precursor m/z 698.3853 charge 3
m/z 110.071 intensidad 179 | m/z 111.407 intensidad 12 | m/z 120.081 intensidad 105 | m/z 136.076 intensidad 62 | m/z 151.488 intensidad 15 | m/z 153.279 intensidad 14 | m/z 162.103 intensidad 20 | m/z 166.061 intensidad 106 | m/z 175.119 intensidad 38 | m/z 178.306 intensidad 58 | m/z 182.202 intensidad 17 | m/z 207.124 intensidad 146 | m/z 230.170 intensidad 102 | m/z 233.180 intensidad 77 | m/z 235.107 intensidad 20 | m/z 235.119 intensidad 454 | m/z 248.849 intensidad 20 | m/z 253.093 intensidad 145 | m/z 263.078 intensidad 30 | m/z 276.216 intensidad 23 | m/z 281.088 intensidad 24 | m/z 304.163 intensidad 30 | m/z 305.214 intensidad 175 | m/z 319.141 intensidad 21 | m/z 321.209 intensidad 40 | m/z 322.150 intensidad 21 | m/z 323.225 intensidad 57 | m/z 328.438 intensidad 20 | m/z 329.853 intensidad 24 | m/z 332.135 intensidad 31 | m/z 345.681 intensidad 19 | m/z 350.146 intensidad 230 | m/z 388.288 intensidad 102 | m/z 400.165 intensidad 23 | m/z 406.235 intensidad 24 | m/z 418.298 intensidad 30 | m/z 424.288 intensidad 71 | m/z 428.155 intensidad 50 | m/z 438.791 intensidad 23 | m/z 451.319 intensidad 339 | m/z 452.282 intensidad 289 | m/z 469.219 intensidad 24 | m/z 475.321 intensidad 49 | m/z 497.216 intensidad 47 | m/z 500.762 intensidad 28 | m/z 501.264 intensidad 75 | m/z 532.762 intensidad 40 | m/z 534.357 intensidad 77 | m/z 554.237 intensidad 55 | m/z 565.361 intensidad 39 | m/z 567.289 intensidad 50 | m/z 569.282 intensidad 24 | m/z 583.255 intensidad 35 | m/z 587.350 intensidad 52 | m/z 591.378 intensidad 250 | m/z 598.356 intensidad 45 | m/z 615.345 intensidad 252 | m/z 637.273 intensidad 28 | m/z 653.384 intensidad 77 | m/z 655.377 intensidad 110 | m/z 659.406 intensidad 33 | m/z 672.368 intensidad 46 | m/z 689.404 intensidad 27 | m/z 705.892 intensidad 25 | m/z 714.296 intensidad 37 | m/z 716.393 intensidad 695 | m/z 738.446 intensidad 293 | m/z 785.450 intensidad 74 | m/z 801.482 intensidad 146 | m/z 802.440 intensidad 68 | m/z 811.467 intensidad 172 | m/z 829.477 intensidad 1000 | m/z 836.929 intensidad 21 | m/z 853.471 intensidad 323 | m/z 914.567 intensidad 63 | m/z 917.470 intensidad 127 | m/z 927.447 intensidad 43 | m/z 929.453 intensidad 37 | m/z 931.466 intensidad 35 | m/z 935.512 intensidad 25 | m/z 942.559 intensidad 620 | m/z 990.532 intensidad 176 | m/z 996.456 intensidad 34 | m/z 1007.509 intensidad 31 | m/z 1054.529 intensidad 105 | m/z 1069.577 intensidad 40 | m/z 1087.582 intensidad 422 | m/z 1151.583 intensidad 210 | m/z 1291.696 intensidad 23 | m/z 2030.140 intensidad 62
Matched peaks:
| m/z | ion |
|---|---|
| 110.071 | immonium H |
| 120.081 | immonium F |
| 136.076 | immonium Y |
| 207.124 | int(PH-CO) |
| 235.119 | int(PH) |
| 253.093 | int(HD) |
| 305.214 | intact tag |
| 350.146 | int(PHD) |
| 424.288 | a1 |
| 451.319 | y1 |
| 452.282 | b1 |
| 497.216 | int(PHDF) |
| 534.357 | y2-CH4SO |
| 554.237 | int(PHDFG) |
| 567.289 | y7-H2O^2+ |
| 587.350 | a2 |
| 591.378 | y3-CH4SO |
| 598.356 | y2 |
| 615.345 | b2 |
| 655.377 | y3 |
| 716.393 | b3 |
| 738.446 | y4-CH4SO |
| 801.482 | a4 |
| 802.440 | y4 |
| 811.467 | b4-H2O |
| 829.477 | b4 |
| 853.471 | y5-CH4SO |
| 914.567 | a5 |
| 917.470 | y5 |
| 942.559 | b5 |
| 990.532 | y6-CH4SO |
| 1054.529 | y6 |
| 1087.582 | y7-CH4SO |
| 1151.583 | y7 |
| 1291.696 | b8 |
Leading candidate: [TMTpro]-FYTLIPHDFGM[Oxidation]K[TMTpro]
Confidence: 99%
Modifications: a TMTpro tag on the N-terminus, oxidation on M11 and a TMTpro tag on K12 | Elemental formula: C87[13C]14H151N17[15N]4O24S | Monoisotopic mass: 2092.1313 Da | Precursor error: +1.3 ppm | Explained intensity: 78% | Cleavages seen: 11 of 11

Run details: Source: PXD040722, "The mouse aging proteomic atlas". The origin of the sample is Mus musculus. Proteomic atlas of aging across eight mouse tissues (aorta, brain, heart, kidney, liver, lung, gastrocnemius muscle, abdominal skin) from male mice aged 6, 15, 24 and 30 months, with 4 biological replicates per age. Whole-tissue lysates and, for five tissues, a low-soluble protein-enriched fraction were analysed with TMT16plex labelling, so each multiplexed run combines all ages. Conditions of this sample: strain: C57BL/6J; genotype: wild type; mixed in run: ages 6, 15, 24 and 30 months. Enzyme: trypsin. Measured on Orbitrap Fusion Lumos.